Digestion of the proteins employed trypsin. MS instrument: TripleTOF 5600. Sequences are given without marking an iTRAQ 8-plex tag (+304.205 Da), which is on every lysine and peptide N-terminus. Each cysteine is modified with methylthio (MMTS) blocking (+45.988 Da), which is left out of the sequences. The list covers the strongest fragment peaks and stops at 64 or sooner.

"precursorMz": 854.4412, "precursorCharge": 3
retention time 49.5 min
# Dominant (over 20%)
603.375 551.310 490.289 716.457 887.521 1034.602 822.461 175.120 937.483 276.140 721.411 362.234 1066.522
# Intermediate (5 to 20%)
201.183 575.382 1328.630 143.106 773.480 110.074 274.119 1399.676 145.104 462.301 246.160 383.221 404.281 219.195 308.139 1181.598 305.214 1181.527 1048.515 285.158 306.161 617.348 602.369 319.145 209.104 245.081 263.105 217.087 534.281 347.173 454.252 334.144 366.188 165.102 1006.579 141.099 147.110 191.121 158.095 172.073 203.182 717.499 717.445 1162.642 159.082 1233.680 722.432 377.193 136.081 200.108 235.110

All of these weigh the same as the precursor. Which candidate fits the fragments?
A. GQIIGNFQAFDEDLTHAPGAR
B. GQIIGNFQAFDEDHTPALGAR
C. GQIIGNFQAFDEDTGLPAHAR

Answer C: GQIIGNFQAFDEDTGLPAHAR.

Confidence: high, 99%
Marked peaks:
ion	m/z
imm H	110.074
y1-NH3	158.095
internal GN	172.073
y1	175.120
internal AH	209.104
y2	246.160
internal FD	263.105
internal IGN	285.158
intact tag	305.214
internal FQA	347.173
b1	362.234
y3-NH3	366.188
internal PAHA	377.193
y3	383.221
y4	454.252
a2	462.301
b2	490.289
y5-NH3	534.281
y5	551.310
a3	575.382
b3	603.375
b4	716.457
y7	721.411
b5	773.480
y8	822.461
b6	887.521
y9	937.483
b7	1034.602
y10-H2O	1048.515
y10	1066.522
b8	1162.642
b9	1233.680
y12	1328.630
y13	1399.676